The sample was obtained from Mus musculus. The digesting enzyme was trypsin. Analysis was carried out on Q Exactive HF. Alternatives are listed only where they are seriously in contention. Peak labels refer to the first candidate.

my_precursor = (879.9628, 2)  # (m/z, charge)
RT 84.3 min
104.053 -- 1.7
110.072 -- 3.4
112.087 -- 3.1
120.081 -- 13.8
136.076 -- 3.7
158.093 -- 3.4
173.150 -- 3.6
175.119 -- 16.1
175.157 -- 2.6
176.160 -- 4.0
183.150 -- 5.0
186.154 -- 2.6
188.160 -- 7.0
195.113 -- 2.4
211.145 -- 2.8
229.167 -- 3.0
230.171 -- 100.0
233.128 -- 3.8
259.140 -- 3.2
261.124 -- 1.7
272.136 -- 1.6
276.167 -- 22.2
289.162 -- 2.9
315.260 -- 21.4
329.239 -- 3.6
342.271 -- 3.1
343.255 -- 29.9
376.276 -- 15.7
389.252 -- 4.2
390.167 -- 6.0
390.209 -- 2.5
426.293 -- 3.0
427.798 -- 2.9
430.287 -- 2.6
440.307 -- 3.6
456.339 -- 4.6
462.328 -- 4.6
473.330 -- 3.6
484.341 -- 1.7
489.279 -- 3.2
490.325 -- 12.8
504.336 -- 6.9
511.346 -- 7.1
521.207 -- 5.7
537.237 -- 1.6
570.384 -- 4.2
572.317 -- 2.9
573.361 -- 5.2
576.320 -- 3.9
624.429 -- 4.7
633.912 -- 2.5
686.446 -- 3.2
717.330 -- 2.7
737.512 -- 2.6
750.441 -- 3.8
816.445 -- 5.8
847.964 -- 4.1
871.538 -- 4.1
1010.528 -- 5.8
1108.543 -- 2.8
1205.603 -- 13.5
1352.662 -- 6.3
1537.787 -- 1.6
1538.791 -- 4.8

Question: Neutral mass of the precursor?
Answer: A neutral mass of 1757.911 Da follows from (m/z − 1.00728) × 2.

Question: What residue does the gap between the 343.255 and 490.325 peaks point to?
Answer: The interval measures 147.070 and matches phenylalanine (F), residue mass 147.068.

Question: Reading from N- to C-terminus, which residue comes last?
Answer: Arginine, written R.

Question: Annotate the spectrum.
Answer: [(175.119, "y1"), (289.162, "y2"), (390.209, "y3"), (489.279, "y4"), (343.255, "b1"), (490.325, "b2"), (750.441, "b4"), (1010.528, "b6"), (158.093, "y1-17"), (272.136, "y2-17"), (572.317, "y5-64"), (816.445, "y7-64"), (1108.543, "y9-64"), (1205.603, "y10-64"), (1352.662, "y11-64"), (315.260, "a1"), (462.328, "a2"), (847.964, "p-64^2"), (390.167, "internal PYE"), (521.207, "internal PYEM"), (537.237, "internal FPYE"), (104.053, "immonium M"), (112.087, "immonium R-17"), (120.081, "immonium F"), (136.076, "immonium Y"), (230.171, "intact tag")]

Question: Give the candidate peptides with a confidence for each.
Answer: (+229.16)-IFPYEMLM(+15.99)VTNR (95%)

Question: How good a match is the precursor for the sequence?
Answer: The calculated m/z is 879.9596, so the error is +3.6 ppm.

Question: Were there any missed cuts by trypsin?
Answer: None.

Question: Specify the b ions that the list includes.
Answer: b1, b2, b4 and b6.

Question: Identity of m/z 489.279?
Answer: At m/z 489.279 the ion is y4, which denotes the last 4 residues (VTNR), charge 1+.